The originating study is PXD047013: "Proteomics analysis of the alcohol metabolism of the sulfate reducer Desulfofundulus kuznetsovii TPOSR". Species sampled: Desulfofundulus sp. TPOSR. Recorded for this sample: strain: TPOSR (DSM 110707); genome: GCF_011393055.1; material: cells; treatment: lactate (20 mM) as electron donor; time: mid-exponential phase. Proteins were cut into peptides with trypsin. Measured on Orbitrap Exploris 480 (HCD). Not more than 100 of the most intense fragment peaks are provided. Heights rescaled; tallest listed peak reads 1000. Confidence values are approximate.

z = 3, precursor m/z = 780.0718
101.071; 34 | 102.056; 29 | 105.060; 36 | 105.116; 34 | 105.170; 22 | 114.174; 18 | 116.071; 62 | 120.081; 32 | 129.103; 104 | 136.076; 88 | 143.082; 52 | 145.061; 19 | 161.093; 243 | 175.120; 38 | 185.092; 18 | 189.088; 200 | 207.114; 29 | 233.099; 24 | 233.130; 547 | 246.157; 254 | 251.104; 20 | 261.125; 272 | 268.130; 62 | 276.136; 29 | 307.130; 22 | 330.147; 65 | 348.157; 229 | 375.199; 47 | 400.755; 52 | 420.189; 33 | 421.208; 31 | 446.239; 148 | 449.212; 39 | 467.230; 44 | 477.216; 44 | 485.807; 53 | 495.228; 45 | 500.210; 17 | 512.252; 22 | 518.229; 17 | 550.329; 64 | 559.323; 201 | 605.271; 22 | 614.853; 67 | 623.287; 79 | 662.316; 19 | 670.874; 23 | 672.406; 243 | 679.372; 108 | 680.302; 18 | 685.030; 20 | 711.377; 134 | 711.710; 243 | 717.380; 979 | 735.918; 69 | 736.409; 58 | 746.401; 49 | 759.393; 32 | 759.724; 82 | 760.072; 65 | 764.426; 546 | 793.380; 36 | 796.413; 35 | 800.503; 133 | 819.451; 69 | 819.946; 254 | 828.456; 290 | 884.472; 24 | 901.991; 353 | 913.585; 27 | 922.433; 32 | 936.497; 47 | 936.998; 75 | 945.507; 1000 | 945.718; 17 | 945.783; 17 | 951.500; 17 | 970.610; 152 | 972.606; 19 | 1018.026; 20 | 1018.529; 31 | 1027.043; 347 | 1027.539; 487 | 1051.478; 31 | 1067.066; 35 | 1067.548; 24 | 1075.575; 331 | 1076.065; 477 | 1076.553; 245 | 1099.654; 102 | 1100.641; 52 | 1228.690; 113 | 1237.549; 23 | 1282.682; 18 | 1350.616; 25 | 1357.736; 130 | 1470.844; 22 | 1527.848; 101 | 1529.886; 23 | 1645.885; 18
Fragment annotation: 175.120: y1 +R, 246.157: y2 +A, 375.199: y3 +E, 446.239: y4 +A, 559.323: y5 +L, 672.406: y6 +L, 800.503: y7 +K, 400.755: y7++, 913.585: y8 +L, 970.610: y9 +G, 485.807: y9++, 1099.654: y10 +E, 550.329: y10++, 1228.690: y11 +E, 614.853: y11++, 1357.736: y12 +E, 679.372: y12++, 735.918: y13++ +L, 1527.848: y14 +G, 764.426: y14++, 828.456: y15++ +Q, 901.991: y16++ +F, 945.507: y17++ +S, 1027.043: y18++ +Y, 685.030: y18+++, 1075.575: y19++ +P, 717.380: y19+++, 189.088: b2 +TS, 449.212: b4 +PY, 819.451: y15-H2O++, 819.946: y15-NH3++, 936.497: y17-H2O++, 936.998: y17-NH3++, 1018.026: y18-H2O++, 1018.529: y18-NH3++, 268.130: b3-H2O, 518.229: b5-H2O, 161.093: a2, 421.208: a4, 185.092: internal-SP, 233.130: internal-PY-CO, 251.104: internal-YS, 261.125: internal-PY, 276.136: internal-FQ, 330.147: internal-SPY-H2O, 348.157: internal-SPY, 420.189: internal-SFQG, 495.228: internal-PYSF, 623.287: internal-PYSFQ, 101.071: imm(Q), 102.056: imm(E), 120.081: imm(F), 136.076: imm(Y), 1027.539: y18++ isotope
Peptide: TSPYSFQGLEEEGLKLLAEAR
Certainty: almost certain
Molecular formula: C104H164N26O35
Share of listed intensity explained: 78%
Cleavages seen: 19 of 20
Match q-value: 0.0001